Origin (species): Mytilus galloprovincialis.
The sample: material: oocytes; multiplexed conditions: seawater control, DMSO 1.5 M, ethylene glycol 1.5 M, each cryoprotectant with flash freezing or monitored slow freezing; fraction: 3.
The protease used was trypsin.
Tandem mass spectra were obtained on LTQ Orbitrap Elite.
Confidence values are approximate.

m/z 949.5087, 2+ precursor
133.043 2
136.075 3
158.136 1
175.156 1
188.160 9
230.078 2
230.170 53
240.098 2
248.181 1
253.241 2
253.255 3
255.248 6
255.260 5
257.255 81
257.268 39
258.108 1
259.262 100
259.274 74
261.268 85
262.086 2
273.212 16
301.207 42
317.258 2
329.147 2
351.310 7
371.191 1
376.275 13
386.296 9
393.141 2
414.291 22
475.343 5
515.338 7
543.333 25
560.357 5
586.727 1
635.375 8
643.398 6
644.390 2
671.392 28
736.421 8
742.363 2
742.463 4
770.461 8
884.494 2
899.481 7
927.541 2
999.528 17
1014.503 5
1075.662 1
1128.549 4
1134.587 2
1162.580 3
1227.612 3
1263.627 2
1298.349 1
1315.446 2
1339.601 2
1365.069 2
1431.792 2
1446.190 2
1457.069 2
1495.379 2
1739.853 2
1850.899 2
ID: [TMT6plex]-AIEQVNDYTC[Carbamidomethyl]VK[TMT6plex], very high
Chemical formula: C77[13C]8H138N18[15N]2O26S
Calculated mass: 1897.0021 Da
Error: +0.4 ppm
Explained intensity: 40%
Bonds covered: 11 of 11
Protein match: Metalloendopeptidase (MGAL_10B089820, A0A8B6E910)
Protein positions: 178-189
Measured neutral mass: 1897.003 Da
Order taken from the database: none
Peak identities: 376.28 is y1 | 475.34 is y2 | 635.38 is y3 | 736.42 is y4 | 899.48 is y5 | 1014.50 is y6 | 1128.55 is y7 | 1227.61 is y8 | 301.21 is b1 | 414.29 is b2 | 543.33 is b3 | 671.39 is b4 | 770.46 is b5 | 884.49 is b6 | 999.53 is b7 | 1162.58 is b8 | 1263.63 is b9 | 273.21 is a1 | 386.30 is a2 | 515.34 is a3 | 643.40 is a4 | 742.46 is a5 | 329.15 is VND internal | 371.19 is IEQ internal | 393.14 is NDY internal | 133.04 is imm C(cam) | 136.08 is imm Y | 230.17 is intact tag